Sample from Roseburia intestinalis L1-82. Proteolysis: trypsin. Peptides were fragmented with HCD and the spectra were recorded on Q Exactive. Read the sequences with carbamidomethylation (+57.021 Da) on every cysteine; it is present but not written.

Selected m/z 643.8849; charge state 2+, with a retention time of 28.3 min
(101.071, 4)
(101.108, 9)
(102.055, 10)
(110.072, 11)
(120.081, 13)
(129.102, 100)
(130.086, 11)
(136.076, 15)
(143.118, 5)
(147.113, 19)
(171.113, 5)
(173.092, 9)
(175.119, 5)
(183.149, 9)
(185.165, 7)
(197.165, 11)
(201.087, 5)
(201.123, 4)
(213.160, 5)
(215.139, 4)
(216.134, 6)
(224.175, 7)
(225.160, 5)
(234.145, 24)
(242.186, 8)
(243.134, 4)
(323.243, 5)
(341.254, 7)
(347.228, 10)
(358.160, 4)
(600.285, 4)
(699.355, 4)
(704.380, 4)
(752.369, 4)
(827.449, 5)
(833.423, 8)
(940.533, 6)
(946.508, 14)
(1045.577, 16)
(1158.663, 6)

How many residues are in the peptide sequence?
11 residues.

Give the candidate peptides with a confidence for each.
#1 KLVLEDEILSK (high)

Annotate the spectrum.
147.11 is y1 | 234.15 is y2 | 347.23 is y3 | 704.38 is y6 | 833.42 is y7 | 946.51 is y8 | 1045.58 is y9 | 1158.66 is y10 | 242.19 is b2 | 341.25 is b3 | 827.45 is b7 | 940.53 is b8 | 129.10 is y1-18 | 130.09 is y1-17 | 216.13 is y2-18 | 224.18 is b2-18 | 225.16 is b2-17 | 323.24 is b3-18 | 101.11 is a1 | 185.17 is int LV-28 | 201.12 is int LS | 213.16 is int LV | 215.14 is int LE-28 | 243.13 is int LE | 358.16 is int LED | 102.06 is imm. E

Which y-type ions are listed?
y1, y2, y3, y6, y7, y8, y9 and y10.

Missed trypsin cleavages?
The peptide has 1, after K1.

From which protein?
3-dehydroquinate synthase (egsA, C7G604), residues 339 to 349.